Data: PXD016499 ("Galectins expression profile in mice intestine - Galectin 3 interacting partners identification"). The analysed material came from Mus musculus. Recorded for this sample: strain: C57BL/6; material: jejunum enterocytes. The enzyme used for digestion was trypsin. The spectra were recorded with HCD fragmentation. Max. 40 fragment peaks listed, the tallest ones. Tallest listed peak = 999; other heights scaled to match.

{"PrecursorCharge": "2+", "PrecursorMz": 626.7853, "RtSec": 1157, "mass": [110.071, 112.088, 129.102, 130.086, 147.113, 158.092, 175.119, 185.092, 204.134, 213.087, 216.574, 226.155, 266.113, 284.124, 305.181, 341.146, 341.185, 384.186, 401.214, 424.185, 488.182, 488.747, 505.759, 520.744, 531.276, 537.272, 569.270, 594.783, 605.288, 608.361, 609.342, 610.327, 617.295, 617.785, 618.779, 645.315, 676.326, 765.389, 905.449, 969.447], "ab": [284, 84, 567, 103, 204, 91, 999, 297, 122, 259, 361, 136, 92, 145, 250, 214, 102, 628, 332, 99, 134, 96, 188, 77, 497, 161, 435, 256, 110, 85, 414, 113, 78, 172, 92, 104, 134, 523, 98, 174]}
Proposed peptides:
- DPAGM[Oxidation]PHPETGK	secure, 99%
Modified residues: oxidation on M5
Chemical formula: C52H81N15O19S
Calculated monoisotopic mass: 1251.5554 Da
Error: +0.5 ppm
Intensity explained: 56%
Bond coverage: 9 of 11
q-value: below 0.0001
From protein: Bifunctional 3'-phosphoadenosine 5'-phosphosulfate synthase 1 (Papss1, Q60967)
Residues: 523-534
Protein's organism: Mus musculus
Stretches of unproven order: P6-H7, P8-E9
Annotated peaks: {"y1-H2O": 129.102, "y7": 765.389, "y5": 531.276, "y11^2+": 569.270, "a2": 185.092, "imm. H": 110.071, "b2": 213.087, "precursor-CH4SO^2+": 594.783, "y3": 305.181, "b4": 341.146, "y1": 147.113, "y9": 969.447, "precursor-H2O^2+": 617.785, "y11-CH4SO^2+": 537.272, "b3": 284.124, "b5": 488.182, "y2": 204.134, "y1-NH3": 130.086, "b5-CH4SO": 424.185, "y9-CH4SO": 905.449, "y10-CH4SO^2+": 488.747, "b3-H2O": 266.113, "y10^2+": 520.744}